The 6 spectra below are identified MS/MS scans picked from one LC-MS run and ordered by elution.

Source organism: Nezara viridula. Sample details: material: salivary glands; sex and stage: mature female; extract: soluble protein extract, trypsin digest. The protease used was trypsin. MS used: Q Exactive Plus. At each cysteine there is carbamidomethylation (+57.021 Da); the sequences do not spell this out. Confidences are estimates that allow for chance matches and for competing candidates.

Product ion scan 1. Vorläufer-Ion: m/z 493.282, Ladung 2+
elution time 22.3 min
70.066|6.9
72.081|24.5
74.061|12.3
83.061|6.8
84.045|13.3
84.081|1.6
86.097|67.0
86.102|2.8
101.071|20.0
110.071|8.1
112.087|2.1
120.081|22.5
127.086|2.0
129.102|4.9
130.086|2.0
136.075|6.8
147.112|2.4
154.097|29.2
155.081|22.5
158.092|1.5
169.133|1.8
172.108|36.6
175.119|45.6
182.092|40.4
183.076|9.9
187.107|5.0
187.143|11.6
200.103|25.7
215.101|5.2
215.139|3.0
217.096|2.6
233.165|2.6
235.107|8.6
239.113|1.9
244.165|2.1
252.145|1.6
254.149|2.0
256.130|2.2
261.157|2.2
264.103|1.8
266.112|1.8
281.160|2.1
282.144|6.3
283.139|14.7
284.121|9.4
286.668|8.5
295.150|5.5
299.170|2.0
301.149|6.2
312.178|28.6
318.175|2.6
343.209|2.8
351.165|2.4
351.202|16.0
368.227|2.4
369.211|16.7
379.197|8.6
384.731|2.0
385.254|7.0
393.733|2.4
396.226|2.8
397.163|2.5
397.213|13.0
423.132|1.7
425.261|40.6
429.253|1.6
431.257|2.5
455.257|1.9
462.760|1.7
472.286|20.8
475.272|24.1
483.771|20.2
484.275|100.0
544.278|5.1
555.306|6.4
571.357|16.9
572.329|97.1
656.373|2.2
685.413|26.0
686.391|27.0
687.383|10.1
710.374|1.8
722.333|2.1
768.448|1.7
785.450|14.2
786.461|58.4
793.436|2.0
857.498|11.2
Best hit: QATIFLHR
Probability correct: 0.99
Modifications: none
Elemental formula: C45H72N14O11
Share of listed intensity explained: 67%
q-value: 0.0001
Protein: Large ribosomal subunit protein uL4 C-terminal domain-containing protein (NEZAVI_LOCUS934, A0A9P0E3P1)
Residues: 168-175
Annotated peaks: 74.061 [T immonium], 84.045 [Q-NH3 immonium], 86.097 [L/I immonium], 101.071 [a1+], 110.071 [H immonium], 112.087 [R-NH3 immonium], 120.081 [F immonium], 158.092 [y1-NH3+], 172.108 [a2+], 175.119 [y1+], 182.092 [b2-H2O+], 183.076 [b2-NH3+], 187.143 [internal TI-CO], 200.103 [b2+], 215.139 [internal TI], 233.165 [internal IF-CO], 261.157 [internal IF], 283.139 [b3-H2O+], 284.121 [b3-NH3+], 286.668 [y4++], 295.150 [y2-NH3+], 301.149 [b3+], 312.178 [y2+], 343.209 [y5++], 384.731 [y6-H2O++], 393.733 [y6++], 396.226 [b4-H2O+], 425.261 [y3+], 429.253 [y7++], 484.275 [parent-H2O++], 544.278 [b5-NH3+], 555.306 [y4-NH3+], 572.329 [y4+], 656.373 [b6-H2O+], 685.413 [y5+], 768.448 [y6-H2O+], 786.461 [y6+], 793.436 [b7-H2O+], 857.498 [y7+]

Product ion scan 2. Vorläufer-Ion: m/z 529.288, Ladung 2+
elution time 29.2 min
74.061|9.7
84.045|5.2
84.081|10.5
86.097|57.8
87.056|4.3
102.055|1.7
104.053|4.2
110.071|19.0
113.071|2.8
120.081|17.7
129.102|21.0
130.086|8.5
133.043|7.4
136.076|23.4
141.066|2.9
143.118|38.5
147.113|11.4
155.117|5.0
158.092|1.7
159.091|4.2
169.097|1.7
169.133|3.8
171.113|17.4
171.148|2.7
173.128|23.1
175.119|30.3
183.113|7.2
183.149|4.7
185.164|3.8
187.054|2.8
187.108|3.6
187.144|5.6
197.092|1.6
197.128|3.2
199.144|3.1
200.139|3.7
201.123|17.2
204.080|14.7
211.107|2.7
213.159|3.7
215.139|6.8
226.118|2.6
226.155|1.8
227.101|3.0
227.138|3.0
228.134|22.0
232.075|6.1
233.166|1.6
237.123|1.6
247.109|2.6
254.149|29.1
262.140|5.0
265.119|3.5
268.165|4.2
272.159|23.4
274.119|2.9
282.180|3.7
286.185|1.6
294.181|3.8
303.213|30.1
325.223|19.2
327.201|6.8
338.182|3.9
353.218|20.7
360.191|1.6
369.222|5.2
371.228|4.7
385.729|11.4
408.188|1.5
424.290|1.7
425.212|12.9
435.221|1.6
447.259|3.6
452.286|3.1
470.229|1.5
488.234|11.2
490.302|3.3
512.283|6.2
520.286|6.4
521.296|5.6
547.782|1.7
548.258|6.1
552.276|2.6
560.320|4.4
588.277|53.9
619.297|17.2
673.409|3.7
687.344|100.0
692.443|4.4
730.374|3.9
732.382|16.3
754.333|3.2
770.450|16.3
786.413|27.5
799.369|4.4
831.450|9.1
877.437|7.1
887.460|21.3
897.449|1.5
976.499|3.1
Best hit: GLTVVYSYR
Probability correct: 0.99
Modifications: none
Elemental formula: C49H76N12O14
Share of listed intensity explained: 55%
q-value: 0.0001
Protein: Farnesyl pyrophosphate synthase (FPPS, A0A386JVA3)
Residues: 114-122
Annotated peaks: 74.061 [T immonium], 86.097 [L/I immonium], 136.076 [Y immonium], 143.118 [a2+], 158.092 [y1-NH3+], 171.113 [b2+], 171.148 [internal VV-CO], 173.128 [internal TV-CO], 175.119 [y1+], 183.113 [internal TV-H2O], 187.144 [internal LT-CO], 197.128 [internal LT-H2O], 199.144 [internal VV], 201.123 [internal TV], 215.139 [internal LT], 254.149 [b3-H2O+], 272.159 [b3+], 338.182 [y2+], 353.218 [b4-H2O+], 371.228 [b4+], 408.188 [y3-NH3+], 425.212 [y3+], 452.286 [b5-H2O+], 520.286 [parent-H2O++], 588.277 [y4+], 687.344 [y5+], 786.413 [y6+], 887.460 [y7+]

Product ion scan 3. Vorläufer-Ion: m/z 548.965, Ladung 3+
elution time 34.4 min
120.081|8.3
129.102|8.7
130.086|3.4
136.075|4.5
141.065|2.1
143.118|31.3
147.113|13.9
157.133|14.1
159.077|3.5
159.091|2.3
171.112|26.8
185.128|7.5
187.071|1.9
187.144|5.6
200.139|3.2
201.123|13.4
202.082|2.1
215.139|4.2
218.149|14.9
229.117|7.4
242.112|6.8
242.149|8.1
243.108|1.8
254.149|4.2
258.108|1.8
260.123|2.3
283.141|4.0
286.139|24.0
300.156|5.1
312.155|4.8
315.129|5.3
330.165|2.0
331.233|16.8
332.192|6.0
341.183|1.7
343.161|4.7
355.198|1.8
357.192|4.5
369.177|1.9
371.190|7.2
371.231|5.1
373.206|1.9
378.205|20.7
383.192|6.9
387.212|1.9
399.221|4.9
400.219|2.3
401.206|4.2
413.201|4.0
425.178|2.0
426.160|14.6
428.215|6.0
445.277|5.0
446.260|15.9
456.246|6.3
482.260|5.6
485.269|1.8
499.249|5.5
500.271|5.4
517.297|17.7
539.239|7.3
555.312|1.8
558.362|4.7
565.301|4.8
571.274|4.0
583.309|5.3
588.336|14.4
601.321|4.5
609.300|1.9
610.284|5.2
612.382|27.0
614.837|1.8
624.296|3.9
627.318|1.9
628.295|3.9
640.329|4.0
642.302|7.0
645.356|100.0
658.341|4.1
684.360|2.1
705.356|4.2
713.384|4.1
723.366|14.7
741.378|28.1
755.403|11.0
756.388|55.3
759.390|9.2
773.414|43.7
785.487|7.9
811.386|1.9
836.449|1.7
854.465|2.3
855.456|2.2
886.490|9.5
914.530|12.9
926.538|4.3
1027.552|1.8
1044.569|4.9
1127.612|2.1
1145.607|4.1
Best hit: VADLTTGTIQGAADLAK
Probability correct: 0.99
Modifications: none
Elemental formula: C70H121N19O26
Share of listed intensity explained: 74%
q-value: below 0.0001
Protein: Neuropeptide (NEZAVI_LOCUS15768, A0A9P0MZJ6)
Residues: 359-375
Annotated peaks: 129.102 [y1-H2O+], 130.086 [y1-NH3+], 141.065 [internal TG-H2O], 143.118 [a2+], 147.113 [y1+], 157.133 [internal LA-CO], 159.077 [internal TG], 171.112 [b2+], 185.128 [internal LA], 187.071 [internal AD], 187.144 [internal LT-CO], 200.139 [y2-H2O+], 201.123 [y2-NH3+], 215.139 [internal LT], 218.149 [y2+], 229.117 [internal DL], 242.112 [internal TTG-H2O], 242.149 [internal IQ], 258.108 [internal AAD], 260.123 [internal TTG], 286.139 [b3+], 300.156 [internal ADL], 312.155 [internal DLT-H2O], 315.129 [internal GAAD], 330.165 [internal DLT], 331.233 [y3+], 371.190 [internal AADL], 371.231 [a4+], 373.206 [internal LTTG], 378.205 [y8-H2O++], 387.212 [y8++], 399.221 [b4+], 400.219 [internal GTIQ], 401.206 [internal ADLT], 446.260 [y4+], 482.260 [b5-H2O+], 485.269 [y10-H2O++], 500.271 [b5+], 517.297 [y5+], 583.309 [b6-H2O+], 588.336 [y6+], 601.321 [b6+], 640.329 [b7-H2O+], 645.356 [y7+], 658.341 [b7+], 741.378 [b8-H2O+], 755.403 [y8-H2O+], 756.388 [y8-NH3+], 759.390 [b8+], 773.414 [y8+], 854.465 [b9-H2O+], 886.490 [y9+], 1027.552 [y11-NH3+], 1044.569 [y11+], 1127.612 [y12-H2O+], 1145.607 [y12+]

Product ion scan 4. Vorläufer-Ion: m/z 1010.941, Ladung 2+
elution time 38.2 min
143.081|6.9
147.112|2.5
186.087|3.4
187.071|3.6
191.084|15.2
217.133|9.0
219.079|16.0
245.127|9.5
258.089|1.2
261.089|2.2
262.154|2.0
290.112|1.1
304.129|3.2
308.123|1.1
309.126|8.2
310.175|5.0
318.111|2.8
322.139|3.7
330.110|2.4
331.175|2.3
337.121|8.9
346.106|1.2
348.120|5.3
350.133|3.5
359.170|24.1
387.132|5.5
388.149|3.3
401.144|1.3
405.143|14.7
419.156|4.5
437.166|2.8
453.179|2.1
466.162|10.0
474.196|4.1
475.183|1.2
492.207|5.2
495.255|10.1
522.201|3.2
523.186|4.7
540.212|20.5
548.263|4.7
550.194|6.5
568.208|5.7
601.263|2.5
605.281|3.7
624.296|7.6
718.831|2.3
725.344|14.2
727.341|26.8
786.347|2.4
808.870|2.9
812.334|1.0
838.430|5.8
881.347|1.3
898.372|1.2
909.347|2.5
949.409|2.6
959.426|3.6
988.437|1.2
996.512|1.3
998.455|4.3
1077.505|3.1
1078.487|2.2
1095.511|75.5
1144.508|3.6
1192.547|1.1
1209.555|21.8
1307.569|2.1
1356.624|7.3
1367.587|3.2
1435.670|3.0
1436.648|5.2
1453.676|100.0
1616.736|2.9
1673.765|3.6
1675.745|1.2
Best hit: SMEGYPFNPCLTEGQYK
Probability correct: 0.99
Modifications: only the fixed ones
Elemental formula: C89H129N21O29S2
Share of listed intensity explained: 82%
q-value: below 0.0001
Protein: arginine kinase (NEZAVI_LOCUS9930, A0A9P0HFA5)
Residues: 130-146
Annotated peaks: 147.112 [y1+], 186.087 [internal GQ], 187.071 [internal EG], 191.084 [a2+], 217.133 [internal PF-CO], 219.079 [b2+], 245.127 [internal PF], 258.089 [internal PC], 261.089 [internal ME], 310.175 [y2+], 318.111 [internal MEG], 330.110 [b3-H2O+], 348.120 [b3+], 350.133 [internal EGY], 359.170 [internal PFN], 387.132 [b4-H2O+], 405.143 [b4+], 495.255 [y4+], 540.212 [a5+], 548.263 [y9++], 550.194 [b5-H2O+], 568.208 [b5+], 601.263 [internal PCLTE], 605.281 [y10++], 624.296 [y5+], 718.831 [y12-NH3++], 725.344 [y6+], 727.341 [y12++], 808.870 [y13++], 812.334 [b7+], 838.430 [y7+], 909.347 [b8-NH3+], 998.455 [y8+], 1077.505 [y9-H2O+], 1078.487 [y9-NH3+], 1095.511 [y9+], 1209.555 [y10+], 1356.624 [y11+], 1435.670 [y12-H2O+], 1436.648 [y12-NH3+], 1453.676 [y12+], 1616.736 [y13+], 1673.765 [y14+]

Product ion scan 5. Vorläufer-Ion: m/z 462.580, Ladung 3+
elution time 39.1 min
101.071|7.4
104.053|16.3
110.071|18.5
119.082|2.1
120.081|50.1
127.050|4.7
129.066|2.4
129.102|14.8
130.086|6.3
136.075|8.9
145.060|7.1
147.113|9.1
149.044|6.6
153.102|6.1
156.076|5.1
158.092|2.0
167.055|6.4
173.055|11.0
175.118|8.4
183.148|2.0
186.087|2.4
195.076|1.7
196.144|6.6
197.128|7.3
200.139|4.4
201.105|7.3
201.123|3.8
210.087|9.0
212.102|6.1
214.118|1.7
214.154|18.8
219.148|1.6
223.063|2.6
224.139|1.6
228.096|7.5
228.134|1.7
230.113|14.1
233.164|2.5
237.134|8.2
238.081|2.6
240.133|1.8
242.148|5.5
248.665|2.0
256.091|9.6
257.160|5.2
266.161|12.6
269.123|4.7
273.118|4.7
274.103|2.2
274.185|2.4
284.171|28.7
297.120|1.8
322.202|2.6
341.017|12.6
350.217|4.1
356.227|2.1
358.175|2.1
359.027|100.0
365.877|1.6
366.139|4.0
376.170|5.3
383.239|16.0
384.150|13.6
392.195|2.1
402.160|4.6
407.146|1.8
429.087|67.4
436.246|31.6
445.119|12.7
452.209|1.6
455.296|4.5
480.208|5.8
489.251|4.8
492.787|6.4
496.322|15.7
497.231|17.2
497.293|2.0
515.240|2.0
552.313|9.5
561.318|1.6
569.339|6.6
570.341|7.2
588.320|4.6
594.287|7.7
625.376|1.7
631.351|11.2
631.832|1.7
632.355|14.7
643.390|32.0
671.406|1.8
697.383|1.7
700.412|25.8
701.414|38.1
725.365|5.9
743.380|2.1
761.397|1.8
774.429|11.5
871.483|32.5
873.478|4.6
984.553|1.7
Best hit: DGTQIPMFLVHK
Probability correct: 0.99
Modifications: none
Elemental formula: C63H100N16O17S
Share of listed intensity explained: 43%
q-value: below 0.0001
Protein: Prolyl endopeptidase (NEZAVI_LOCUS13936, A0A9P0HPH2)
Residues: 488-499
Annotated peaks: 101.071 [Q immonium], 104.053 [M immonium], 110.071 [H immonium], 120.081 [F immonium], 129.102 [y1-H2O+], 130.086 [y1-NH3+], 145.060 [a2+], 147.113 [y1+], 173.055 [b2+], 248.665 [y4++], 256.091 [b3-H2O+], 266.161 [y2-H2O+], 274.103 [b3+], 284.171 [y2+], 322.202 [y5++], 350.217 [internal LVH], 376.170 [internal PMF], 383.239 [y3+], 384.150 [b4-H2O+], 402.160 [b4+], 436.246 [y7++], 489.251 [internal IPMF], 492.787 [y8++], 496.322 [y4+], 497.231 [b5-H2O+], 515.240 [b5+], 588.320 [internal PMFLV], 594.287 [b6-H2O+], 643.390 [y5+], 774.429 [y6+], 871.483 [y7+]

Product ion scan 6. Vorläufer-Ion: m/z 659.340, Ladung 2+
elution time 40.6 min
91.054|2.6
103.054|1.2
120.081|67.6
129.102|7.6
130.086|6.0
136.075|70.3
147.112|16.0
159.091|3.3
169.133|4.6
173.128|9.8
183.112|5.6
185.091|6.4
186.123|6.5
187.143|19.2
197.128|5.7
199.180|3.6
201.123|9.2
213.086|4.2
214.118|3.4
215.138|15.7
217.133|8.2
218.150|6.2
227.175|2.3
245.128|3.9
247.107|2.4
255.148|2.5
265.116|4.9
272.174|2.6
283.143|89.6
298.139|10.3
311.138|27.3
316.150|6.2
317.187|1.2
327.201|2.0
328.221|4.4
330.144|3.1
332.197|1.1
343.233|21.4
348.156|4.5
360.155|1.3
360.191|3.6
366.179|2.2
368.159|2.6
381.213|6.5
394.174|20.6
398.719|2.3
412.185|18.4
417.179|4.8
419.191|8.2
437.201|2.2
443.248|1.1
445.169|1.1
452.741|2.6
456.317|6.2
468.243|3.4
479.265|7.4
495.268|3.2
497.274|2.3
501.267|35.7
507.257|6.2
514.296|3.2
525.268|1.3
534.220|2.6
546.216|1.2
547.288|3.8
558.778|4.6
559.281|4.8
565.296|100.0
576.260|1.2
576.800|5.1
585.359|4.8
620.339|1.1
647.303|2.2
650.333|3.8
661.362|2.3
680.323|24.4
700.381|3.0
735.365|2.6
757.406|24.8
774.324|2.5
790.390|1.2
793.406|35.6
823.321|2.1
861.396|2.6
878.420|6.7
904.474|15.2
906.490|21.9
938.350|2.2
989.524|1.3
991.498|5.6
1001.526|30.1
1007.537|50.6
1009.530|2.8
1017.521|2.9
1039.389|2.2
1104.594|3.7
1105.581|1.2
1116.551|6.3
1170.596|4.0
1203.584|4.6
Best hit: FYTLLDPSYAK
Probability correct: 0.99
Modifications: none
Elemental formula: C64H92N12O18
Share of listed intensity explained: 69%
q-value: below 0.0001
Protein: Dolichyl-diphosphooligosaccharide--protein glycosyltransferase subunit STT3A (NEZAVI_LOCUS8155, A0A9P0HAR9)
Residues: 332-342
Annotated peaks: 120.081 [F immonium], 129.102 [y1-H2O+], 130.086 [y1-NH3+], 136.075 [Y immonium], 147.112 [y1+], 185.091 [internal PS], 187.143 [internal TL-CO], 197.128 [internal TL-H2O], 199.180 [internal LL-CO], 201.123 [y2-NH3+], 213.086 [internal DP], 215.138 [internal TL], 218.150 [y2+], 227.175 [internal LL], 247.107 [internal YT-H2O], 265.116 [internal YT], 283.143 [a2+], 311.138 [b2+], 328.221 [internal TLL], 330.144 [internal PSY-H2O], 348.156 [internal PSY], 381.213 [y3+], 394.174 [b3-H2O+], 412.185 [b3+], 419.191 [internal PSYA], 443.248 [internal TLLD], 468.243 [y4+], 495.268 [y9-H2O++], 497.274 [a4+], 507.257 [b4-H2O+], 525.268 [b4+], 547.288 [y5-H2O+], 565.296 [y5+], 576.800 [y10-H2O++], 620.339 [b5-H2O+], 650.333 [parent-H2O++], 680.323 [y6+], 735.365 [b6-H2O+], 793.406 [y7+], 906.490 [y8+], 989.524 [y9-H2O+], 1007.537 [y9+], 1170.596 [y10+]
Likely interfering peptide: LSDPFGDELPVK, 2+, precursor 658.84. Ions: 316.150 [b3+], 343.233 [y3+], 456.317 [y4+], 585.359 [y5+], 700.381 [y6+], 757.406 [y7+], 904.474 [y8+], 1001.526 [y9+], 1116.551 [y10+], 1203.584 [y11+]